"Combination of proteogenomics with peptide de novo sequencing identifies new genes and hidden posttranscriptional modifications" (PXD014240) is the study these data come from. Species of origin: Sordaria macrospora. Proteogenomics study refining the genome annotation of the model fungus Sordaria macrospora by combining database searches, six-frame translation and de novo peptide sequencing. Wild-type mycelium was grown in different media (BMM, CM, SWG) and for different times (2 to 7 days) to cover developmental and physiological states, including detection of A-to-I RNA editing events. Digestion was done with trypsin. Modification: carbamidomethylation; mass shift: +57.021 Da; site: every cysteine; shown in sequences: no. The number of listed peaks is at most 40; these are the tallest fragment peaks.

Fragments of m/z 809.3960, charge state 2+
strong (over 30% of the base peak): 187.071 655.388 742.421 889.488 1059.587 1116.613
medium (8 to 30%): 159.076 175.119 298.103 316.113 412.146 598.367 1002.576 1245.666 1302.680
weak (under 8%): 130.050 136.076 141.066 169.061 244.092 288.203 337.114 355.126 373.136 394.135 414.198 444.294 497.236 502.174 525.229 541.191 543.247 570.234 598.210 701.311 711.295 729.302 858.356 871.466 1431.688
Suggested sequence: GEEGEGGLFSGPGGVLR
Assignment confidence: 0.99
Close rivals: -
Mods: none | Formula: C69H108N20O25 | Bonds covered: 13 of 16 | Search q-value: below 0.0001 | Measured neutral mass: 1616.777 Da | Order taken from the database: G1-E2, P12-G13, G14-V15
Fragment assignments: y9 at 889.488, y12 at 1116.613, y8 at 742.421, y7 at 655.388, b2 at 187.071, y11 at 1059.587, y6 at 598.367, y10 at 1002.576, y14 at 1302.680, y13 at 1245.666, a2 at 159.076, b3-H2O at 298.103, y1 at 175.119, b3 at 316.113, b8-H2O at 711.295, b4-H2O at 355.126, y2 at 288.203, internal GEG at 244.092, a8 at 701.311, y4 at 444.294, b4 at 373.136, b8 at 729.302, b7-H2O at 598.210, b9-H2O at 858.356, b2-H2O at 169.061, b5 at 502.174, b6-H2O at 541.191